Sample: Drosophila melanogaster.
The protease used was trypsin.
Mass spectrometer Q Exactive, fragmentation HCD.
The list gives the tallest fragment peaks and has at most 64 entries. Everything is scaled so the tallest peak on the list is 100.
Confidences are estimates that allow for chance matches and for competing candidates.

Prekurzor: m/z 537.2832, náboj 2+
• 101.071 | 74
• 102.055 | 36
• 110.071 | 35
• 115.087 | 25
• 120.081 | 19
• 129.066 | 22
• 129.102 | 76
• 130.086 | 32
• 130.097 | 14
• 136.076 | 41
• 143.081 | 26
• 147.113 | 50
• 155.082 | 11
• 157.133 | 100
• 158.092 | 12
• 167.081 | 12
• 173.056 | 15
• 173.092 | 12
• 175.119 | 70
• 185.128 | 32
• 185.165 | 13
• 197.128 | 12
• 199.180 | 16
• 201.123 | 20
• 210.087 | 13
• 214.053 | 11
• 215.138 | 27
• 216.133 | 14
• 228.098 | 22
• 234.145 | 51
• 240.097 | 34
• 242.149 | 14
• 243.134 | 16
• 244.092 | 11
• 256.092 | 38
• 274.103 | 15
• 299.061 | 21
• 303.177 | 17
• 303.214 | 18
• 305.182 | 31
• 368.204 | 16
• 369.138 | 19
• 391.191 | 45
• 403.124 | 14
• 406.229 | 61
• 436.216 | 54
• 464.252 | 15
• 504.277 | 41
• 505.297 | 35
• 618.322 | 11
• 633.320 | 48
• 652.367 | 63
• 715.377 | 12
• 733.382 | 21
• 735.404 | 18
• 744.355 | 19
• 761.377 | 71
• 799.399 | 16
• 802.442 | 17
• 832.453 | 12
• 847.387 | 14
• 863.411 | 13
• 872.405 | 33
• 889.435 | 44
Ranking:
1. ALQQELSER, secure
Chemical formula: C44H76N14O17; Monoisotopic mass: 1072.5513 Da; Intensity explained: 37%; Bonds covered: 6 of 8; Measured neutral mass: 1072.552 Da
Fragment annotation: 157.133 [a2], 101.071 [imm. Q], 761.377 [y6], 175.119 [y1], 436.216 [y7-H2O 2+], 633.320 [y5], 391.191 [y3], 889.435 [y7], 504.277 [y4], 102.055 [imm. E], 872.405 [y7-NH3], 185.128 [b2], 744.355 [y6-NH3], 158.092 [y1-NH3]